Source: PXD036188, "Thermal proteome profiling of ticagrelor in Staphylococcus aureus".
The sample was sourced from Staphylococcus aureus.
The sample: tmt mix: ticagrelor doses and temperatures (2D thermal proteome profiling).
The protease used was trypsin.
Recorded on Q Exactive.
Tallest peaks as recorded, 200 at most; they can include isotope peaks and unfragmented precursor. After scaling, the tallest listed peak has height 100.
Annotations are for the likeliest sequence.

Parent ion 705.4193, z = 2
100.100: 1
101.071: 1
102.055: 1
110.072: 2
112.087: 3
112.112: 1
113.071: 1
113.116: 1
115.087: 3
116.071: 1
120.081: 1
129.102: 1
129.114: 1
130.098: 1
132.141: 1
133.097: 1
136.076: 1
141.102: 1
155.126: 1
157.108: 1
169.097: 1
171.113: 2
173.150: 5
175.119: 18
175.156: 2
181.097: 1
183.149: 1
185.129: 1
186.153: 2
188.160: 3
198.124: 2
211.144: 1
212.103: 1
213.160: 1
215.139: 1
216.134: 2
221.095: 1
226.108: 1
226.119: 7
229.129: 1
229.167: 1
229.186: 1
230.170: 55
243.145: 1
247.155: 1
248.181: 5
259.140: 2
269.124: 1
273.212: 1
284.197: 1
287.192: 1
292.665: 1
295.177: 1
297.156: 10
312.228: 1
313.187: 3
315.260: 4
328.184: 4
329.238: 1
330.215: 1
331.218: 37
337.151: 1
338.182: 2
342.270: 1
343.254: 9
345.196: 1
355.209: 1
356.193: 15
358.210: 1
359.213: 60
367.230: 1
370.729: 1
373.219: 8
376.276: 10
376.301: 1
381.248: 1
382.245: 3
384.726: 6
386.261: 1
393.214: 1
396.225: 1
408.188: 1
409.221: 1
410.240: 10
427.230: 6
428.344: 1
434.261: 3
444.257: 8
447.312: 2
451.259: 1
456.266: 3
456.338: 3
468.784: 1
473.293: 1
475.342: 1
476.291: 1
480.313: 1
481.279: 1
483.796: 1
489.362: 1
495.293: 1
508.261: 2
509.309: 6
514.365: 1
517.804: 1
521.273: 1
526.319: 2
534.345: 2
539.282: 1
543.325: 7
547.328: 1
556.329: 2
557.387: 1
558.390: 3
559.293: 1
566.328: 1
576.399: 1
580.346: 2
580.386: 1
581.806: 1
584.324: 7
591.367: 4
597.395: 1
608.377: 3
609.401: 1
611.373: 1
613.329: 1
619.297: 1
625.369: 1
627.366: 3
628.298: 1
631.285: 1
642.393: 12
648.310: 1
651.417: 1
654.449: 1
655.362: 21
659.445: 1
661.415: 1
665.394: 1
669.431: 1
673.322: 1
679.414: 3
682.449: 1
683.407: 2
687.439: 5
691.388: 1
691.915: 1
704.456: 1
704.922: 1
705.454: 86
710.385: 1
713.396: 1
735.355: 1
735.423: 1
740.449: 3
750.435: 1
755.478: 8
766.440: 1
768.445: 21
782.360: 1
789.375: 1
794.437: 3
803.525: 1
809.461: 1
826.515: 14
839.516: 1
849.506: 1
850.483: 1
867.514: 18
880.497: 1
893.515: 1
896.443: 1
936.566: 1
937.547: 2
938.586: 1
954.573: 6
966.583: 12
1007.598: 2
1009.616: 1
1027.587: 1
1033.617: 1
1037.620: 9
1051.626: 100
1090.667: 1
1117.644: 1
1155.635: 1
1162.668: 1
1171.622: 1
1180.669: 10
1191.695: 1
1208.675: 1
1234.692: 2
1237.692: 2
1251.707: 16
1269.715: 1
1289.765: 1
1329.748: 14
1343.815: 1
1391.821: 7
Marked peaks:
ion	m/z
y10	1051.63
b1	359.21
tag ion	230.17
a1	331.22
b5	768.45
b4	655.36
b6	867.51
y1	175.12
y3-NH3	356.19
y8	826.52
b7	966.58
y6	642.39
int PQA	297.16
int PQAI	410.24
b8	1037.62
y7	755.48
y4	444.26
y3	373.22
int PQ	226.12
y5	543.33
b3	584.32
int PQAIV	509.31
y9	954.57
y4-NH3	427.23
a4	627.37
int PQAIVV	608.38
imm. R-NH3	112.09
y6-NH3^2	313.19
a5	740.45
b2	456.27
int PQ-CO	198.12
y2-NH3	259.14
int VA	171.11
y10^2	526.32
a3	556.33
y9-NH3	937.55
y10-H2O	1033.62
y1-H2O	157.11
a6	839.52
int AIV	284.20
imm. Q	101.07
a7	938.59
y10-NH3^2	517.80
int AP	169.10
imm. E	102.06
int AI	185.13
b9-NH3	1117.64
imm. R	129.11
int AP-CO	141.10
b5-H2O	750.44
int IV	213.16
y9-H2O^2	468.78
int IVV	312.23
y3-H2O	355.21
b6-NH3	850.48
y6-NH3	625.37
b6-H2O	849.51
y9-H2O	936.57
Best candidate: [TMT6plex]-EPQAIVVAPTR [very high]
Modifications: a TMT 6/10/11-plex tag on the N-terminus | Chemical formula: C60[13C]4H109N16[15N]O18 | Calculated mass: 1408.8241 Da | Mass error: -0.0 ppm | Share of listed intensity explained: 63% | Bonds covered: 9 of 10 | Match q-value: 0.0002 | Neutral mass: 1408.824 Da | Residues the ladder does not order: P9-T10